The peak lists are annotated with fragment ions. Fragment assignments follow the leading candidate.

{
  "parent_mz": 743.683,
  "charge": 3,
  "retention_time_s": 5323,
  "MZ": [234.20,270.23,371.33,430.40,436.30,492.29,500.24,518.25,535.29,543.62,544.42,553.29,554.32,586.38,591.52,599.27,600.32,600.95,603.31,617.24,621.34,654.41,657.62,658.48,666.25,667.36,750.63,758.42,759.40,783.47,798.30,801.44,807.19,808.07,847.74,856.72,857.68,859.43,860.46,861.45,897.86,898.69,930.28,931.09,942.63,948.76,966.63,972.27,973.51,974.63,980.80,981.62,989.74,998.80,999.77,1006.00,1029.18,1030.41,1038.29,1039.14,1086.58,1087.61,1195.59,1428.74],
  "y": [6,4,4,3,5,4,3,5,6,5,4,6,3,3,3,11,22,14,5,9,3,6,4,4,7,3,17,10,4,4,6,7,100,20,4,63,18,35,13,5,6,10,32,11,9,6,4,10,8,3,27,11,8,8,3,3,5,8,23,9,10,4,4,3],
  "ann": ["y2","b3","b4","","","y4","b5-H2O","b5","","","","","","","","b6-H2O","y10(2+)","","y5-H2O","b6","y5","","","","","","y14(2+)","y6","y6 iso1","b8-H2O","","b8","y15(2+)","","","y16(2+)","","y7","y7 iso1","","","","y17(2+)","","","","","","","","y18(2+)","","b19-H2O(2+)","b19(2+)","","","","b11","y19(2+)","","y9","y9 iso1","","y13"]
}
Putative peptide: GPDTM(+15.99)VIAGGDLNITHEEESK, 99%
Theoretical neutral mass: 2228.0267 Da | Matched intensity: 66% | Backbone bonds with an ion: 14 of 20 | Observed mass: 2228.027 Da | Order not shown by the fragments: G1-P2, G9-D11, N13-I14, S20-K21

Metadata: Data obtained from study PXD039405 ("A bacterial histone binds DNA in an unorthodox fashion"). The digest was prepared with trypsin. Fragmentation method: CID. Fragments were measured at unit resolution, so match them within 0.5 m/z.